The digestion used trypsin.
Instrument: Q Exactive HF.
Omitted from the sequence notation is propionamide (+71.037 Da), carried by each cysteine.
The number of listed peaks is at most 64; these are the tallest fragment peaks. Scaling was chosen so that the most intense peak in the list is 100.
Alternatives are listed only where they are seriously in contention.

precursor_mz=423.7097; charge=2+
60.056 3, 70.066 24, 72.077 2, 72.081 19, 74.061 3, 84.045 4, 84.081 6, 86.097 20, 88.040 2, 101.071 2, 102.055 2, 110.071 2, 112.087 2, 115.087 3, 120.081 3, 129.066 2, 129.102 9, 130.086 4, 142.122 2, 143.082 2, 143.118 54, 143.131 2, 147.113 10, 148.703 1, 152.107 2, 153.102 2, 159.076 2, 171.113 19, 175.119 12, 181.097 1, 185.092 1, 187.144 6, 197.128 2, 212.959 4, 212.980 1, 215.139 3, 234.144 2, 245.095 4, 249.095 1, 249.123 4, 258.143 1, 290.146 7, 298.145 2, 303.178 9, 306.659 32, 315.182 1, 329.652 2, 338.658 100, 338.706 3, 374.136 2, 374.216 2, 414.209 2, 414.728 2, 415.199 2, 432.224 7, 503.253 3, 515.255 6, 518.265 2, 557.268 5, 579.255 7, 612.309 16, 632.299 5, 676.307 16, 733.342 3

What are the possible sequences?
AVPM[Oxidation]EQR
Est. probability: 0.99
Other contenders: none

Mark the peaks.
y1: 175.119
y2: 303.178
y3: 432.224
y4: 579.255
y5: 676.307
y5(2+): 338.658
b2: 171.113
b4: 415.199
y3-18: 414.209
y4-64: 515.255
y5-64: 612.309
y5-64(2+): 306.659
y5-18(2+): 329.652
b2-18: 153.102
a2: 143.118
internal-VP: 197.128
internal-PM[Oxidation]: 245.095
internal-PM[Oxidation]E: 374.136
imm P: 70.066
imm V: 72.081
imm E-18: 84.045
imm Q: 101.071
imm E: 102.055
imm R-17: 112.087